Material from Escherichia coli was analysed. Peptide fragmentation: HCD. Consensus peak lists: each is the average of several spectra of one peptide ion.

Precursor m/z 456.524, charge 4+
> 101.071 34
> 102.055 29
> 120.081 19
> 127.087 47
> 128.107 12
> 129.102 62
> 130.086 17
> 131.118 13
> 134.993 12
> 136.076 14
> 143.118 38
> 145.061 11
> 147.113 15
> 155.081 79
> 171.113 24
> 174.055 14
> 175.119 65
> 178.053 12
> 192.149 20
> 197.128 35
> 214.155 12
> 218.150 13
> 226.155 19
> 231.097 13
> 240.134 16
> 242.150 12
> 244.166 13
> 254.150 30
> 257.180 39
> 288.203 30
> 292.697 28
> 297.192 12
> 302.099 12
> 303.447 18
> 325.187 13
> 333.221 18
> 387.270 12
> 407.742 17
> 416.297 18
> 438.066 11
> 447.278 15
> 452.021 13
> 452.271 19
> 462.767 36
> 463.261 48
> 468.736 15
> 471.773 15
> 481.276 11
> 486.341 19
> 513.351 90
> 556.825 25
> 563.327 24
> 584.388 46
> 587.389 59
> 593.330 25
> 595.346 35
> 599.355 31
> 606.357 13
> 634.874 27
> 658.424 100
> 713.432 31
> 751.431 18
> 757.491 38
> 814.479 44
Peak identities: y1 (175.119), y3 (416.297), y4 (513.351), y4^2+ (257.180), y5 (584.388), y5^2+ (292.697), y6 (713.432), y7 (814.479), y7^2+ (407.742), y8^2+ (471.773), y10^2+ (556.825), y11^2+ (606.357), b2 (242.150), y8-18^2+ (462.767), y8-17^2+ (463.261), b4-18 (481.276), b5-17 (595.346), b7-17 (751.431), a1 (101.071), a2 (214.155), precursor-18^4+ (452.021), precursor-17^4+ (452.271), imm E (102.055)
Match: QLEKIVGLQTEAPLKR
How sure: confident, 99%
Mods: none
Molecular formula: C81H143N23O24
Backbone bonds with an ion: 10 of 15
Protein's organism: Escherichia coli
Order not shown by the fragments: Q1-L2, E3-I5, G7-L8, L14-K15